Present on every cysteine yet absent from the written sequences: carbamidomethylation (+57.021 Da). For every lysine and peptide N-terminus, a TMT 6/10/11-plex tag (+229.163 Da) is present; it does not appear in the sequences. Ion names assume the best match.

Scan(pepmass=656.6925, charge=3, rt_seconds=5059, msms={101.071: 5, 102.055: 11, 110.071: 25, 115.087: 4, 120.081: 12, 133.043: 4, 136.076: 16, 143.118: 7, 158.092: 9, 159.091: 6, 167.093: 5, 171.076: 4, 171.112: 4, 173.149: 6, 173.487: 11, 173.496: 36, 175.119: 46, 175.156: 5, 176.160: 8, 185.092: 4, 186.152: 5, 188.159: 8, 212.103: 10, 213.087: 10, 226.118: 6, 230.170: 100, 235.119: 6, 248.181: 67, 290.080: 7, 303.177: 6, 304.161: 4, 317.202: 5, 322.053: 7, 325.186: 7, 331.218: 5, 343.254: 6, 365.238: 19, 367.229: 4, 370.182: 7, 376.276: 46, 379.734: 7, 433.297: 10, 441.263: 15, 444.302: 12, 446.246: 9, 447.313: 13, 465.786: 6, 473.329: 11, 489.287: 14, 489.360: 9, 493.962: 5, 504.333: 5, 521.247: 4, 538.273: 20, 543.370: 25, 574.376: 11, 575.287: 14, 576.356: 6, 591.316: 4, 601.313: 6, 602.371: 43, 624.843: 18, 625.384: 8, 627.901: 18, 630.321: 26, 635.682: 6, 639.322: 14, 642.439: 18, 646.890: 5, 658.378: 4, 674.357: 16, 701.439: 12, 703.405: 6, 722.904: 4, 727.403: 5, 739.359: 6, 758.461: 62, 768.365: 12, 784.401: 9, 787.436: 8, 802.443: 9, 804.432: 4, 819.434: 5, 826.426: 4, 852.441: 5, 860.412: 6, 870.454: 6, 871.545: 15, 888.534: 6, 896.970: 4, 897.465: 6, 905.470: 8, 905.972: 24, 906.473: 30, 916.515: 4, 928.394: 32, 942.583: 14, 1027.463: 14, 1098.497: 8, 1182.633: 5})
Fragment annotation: [(175.119, "y1"), (441.263, "y4 2+"), (591.316, "y7 2+"), (819.434, "y11 2+"), (331.218, "b1"), (446.246, "b2"), (575.287, "b3"), (674.357, "b4"), (787.436, "b5"), (722.904, "b9 2+"), (158.092, "y1-NH3"), (101.071, "immonium Q"), (102.055, "immonium E"), (136.076, "immonium Y"), (159.091, "immonium W"), (230.170, "cleaved tag")]
Peptide call: TDEVIGQDKWYR (0.90)
PTMs: only the fixed ones | Formula: C83[13C]8H140N20[15N]2O26 | Monoisotopic mass: 1967.0518 Da | Precursor mass error: +2.0 ppm | Explained intensity: 21%
Probably mixed in: TTGLVGLAVCETPHER, 3+, precursor 657.02. Ions: y2 304.161, b3 489.287, y4 538.273, b4 602.371, y5 639.322, b5 701.439, b6 758.461, y6 768.365, b7 871.545, y7 928.394, b8 942.583, y8 1027.463, y9 1098.497

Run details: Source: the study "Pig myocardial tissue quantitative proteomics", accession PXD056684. Sample from Sus scrofa domesticus. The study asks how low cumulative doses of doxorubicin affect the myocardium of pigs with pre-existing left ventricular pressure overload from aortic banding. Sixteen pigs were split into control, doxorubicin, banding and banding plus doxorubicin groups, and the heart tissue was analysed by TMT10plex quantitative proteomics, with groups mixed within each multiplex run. Sample conditions: strain: Large White; material: myocardial tissue. The proteins had been digested by trypsin. MS/MS on Orbitrap Fusion, fragmentation by HCD.